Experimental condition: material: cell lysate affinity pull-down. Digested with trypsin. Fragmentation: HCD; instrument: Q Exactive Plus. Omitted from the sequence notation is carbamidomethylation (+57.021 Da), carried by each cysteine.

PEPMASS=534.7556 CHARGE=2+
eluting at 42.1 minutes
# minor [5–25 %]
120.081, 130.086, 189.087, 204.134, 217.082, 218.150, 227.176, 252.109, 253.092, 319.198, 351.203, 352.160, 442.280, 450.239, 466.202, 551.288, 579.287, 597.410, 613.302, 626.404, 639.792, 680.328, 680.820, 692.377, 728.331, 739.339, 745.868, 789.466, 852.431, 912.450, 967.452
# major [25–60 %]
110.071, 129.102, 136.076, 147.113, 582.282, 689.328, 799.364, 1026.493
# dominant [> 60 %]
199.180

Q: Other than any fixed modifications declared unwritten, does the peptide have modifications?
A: The answer is no.

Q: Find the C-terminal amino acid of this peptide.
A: K, that is, lysine.

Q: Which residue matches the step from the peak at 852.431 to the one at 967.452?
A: Observed difference: 115.021. Matching residue: aspartate (D). Residue mass: 115.027.

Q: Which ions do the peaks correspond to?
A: y1 147.113 | y2 204.134 | y3 351.203 | y6 739.339 | y7 852.431 | y8 967.452 | b2 217.082 | y1-H2O 129.102 | y1-NH3 130.086 | a2 189.087 | F immonium 120.081

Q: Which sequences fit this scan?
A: TDLDCIFGK, probability 0.99

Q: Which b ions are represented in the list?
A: b2.

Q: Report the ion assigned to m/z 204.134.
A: The signal at m/z 204.134 corresponds to y2, namely the last 2 residues (GK), charge 1+.

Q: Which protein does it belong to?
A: PIN2/TERF1-interacting telomerase inhibitor 1 (PINX1, Q96BK5), residues 141 to 149.